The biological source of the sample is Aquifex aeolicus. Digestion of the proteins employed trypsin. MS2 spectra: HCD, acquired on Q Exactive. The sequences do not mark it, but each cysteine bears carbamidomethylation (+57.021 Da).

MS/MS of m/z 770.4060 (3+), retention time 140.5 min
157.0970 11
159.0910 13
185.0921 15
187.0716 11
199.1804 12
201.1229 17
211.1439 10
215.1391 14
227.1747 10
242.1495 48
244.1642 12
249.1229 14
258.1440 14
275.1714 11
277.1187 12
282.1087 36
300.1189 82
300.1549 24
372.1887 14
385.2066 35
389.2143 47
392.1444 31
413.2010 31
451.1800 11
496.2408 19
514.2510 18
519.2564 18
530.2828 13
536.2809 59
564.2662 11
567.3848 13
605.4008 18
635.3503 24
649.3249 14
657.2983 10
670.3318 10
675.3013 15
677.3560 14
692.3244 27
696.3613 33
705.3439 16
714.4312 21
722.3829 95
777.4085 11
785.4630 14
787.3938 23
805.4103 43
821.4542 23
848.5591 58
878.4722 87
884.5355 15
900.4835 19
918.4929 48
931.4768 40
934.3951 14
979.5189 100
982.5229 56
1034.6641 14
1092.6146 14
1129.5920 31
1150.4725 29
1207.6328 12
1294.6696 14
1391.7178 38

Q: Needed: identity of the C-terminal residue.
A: Lysine, written K.

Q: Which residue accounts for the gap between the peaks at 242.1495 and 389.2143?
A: The gap is 147.0648, which matches phenylalanine (F), residue mass 147.0684.

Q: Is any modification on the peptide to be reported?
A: No modification to report.

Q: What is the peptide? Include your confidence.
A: IQFTSDLLPSDITGVSVFNQK
Confidence: 0.99

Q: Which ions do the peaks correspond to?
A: [(157.0970, "internal GV"), (185.0921, "internal PS"), (199.1804, "internal LL-CO"), (211.1439, "internal LP"), (215.1391, "internal IT"), (227.1747, "internal LL"), (242.1495, "b2"), (249.1229, "internal FT"), (258.1440, "y2-NH3"), (275.1714, "y2"), (282.1087, "internal PSD-H2O"), (300.1189, "internal PSD"), (372.1887, "b3-NH3"), (389.2143, "b3"), (413.2010, "internal LPSD"), (451.1800, "internal FTSD"), (514.2510, "internal PSDIT"), (519.2564, "y4-NH3"), (536.2809, "y4"), (635.3503, "y5"), (675.3013, "b6-NH3"), (692.3244, "b6"), (696.3613, "y13++"), (722.3829, "y6"), (777.4085, "a7"), (787.3938, "b7-H2O"), (805.4103, "b7"), (821.4542, "y7"), (878.4722, "y8"), (900.4835, "b8-H2O"), (918.4929, "b8"), (979.5189, "y9"), (1092.6146, "y10"), (1207.6328, "y11"), (1294.6696, "y12"), (1391.7178, "y13")]

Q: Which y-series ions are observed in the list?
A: y2, y4, y5, y6, y7, y8, y9, y10, y11, y12 and y13.

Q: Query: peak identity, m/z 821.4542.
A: That's y7 at m/z 821.4542, in other words the last 7 residues (VSVFNQK), charge 1+.

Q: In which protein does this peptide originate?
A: AAA+ ATPase domain-containing protein (aq_240, O66604), residues 62 to 82.